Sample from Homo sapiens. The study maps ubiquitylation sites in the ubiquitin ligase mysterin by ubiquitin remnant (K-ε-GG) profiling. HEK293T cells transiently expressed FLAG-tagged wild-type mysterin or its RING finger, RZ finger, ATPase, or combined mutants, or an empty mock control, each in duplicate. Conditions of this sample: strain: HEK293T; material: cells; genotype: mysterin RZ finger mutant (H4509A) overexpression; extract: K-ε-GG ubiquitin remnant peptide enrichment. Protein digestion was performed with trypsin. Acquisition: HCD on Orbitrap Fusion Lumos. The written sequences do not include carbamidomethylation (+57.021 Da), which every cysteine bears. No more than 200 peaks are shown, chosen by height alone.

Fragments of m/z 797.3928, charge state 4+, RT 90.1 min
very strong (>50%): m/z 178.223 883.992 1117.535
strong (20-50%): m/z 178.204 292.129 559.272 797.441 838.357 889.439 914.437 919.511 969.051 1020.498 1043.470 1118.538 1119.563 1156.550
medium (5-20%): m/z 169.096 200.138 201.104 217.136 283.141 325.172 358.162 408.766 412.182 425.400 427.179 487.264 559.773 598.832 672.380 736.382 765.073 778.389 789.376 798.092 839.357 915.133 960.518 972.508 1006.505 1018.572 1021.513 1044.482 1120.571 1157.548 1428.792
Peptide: LMYQELK[+114.0429]VPAEEPANELPMNEIEAWK, 60%; alternatively another sequence or form, 40%
Ions assigned: a2 (217.136) | PAN internal (283.141) | EPAN internal (412.182) | PAEE internal (427.179) | y9++ (559.272) | y9++ iso1 (559.773) | b6 (778.389) | y7 (889.439) | b15++ (914.437) | b7 (1020.498) | y9 (1117.535) | y9 iso1 (1118.538) | b8 (1119.563) | b8 iso1 (1120.571)